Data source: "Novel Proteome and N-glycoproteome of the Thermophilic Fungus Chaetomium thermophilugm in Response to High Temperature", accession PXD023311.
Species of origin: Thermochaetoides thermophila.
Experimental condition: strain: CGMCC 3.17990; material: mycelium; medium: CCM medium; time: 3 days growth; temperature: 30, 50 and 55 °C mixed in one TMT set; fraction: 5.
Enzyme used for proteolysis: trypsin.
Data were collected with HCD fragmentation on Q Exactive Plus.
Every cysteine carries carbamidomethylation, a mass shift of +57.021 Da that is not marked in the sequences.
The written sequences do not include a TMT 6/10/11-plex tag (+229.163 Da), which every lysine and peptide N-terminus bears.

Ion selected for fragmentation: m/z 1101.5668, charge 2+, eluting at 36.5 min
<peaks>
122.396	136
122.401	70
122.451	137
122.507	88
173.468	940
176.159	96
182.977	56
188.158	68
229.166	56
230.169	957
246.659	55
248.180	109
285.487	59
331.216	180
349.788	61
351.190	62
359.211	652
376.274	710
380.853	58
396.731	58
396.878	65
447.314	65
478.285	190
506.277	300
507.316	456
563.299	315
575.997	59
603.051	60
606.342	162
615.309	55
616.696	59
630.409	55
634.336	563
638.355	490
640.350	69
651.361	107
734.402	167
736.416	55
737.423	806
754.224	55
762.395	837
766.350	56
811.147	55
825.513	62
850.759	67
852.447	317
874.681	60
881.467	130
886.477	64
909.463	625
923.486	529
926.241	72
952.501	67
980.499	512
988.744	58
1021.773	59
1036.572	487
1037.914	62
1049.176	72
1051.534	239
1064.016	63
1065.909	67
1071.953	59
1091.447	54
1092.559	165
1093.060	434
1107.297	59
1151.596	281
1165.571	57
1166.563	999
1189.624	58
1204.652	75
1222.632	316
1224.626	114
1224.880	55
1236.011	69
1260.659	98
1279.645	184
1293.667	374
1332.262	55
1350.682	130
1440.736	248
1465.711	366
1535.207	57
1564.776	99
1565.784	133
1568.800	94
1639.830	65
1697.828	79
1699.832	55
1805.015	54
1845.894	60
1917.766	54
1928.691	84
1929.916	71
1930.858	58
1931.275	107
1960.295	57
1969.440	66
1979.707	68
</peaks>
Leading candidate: EFGAQFAADIADVMMK (99%)
Mods: only the fixed ones | Calculated monoisotopic mass: 2201.1266 Da | Precursor mass error: -3.4 ppm | Intensity explained: 72% | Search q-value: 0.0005 | Protein: Gylcosyl hydrolase 115 C-terminal domain-containing protein (CTHT_0018210, G0S2R7) | Location: 541-556 | Order not shown by the fragments: none
Annotation: b9 at 1166.563, whole tag at 230.169, b5 at 762.395, y4 at 737.423, y1 at 376.274, b1 at 359.211, b6 at 909.463, b4 at 634.336, y6 at 923.486, b7 at 980.499, y3 at 638.355, y7 at 1036.572, y2 at 507.316, precursor-NH3++ at 1093.060, y10 at 1293.667, b12 at 1465.711, y5 at 852.447, y9 at 1222.632, b3 at 563.299, b2 at 506.277, y8 at 1151.596, y11 at 1440.736, b8 at 1051.534, a2 at 478.285, b10 at 1279.645, a1 at 331.216, a5 at 734.402, precursor-H2O++ at 1092.559, a4 at 606.342, b13 M+1 at 1565.784, b11 at 1350.682, a6 at 881.467, b13 at 1564.776, y12 at 1568.800, a7 at 952.501, y13 at 1639.830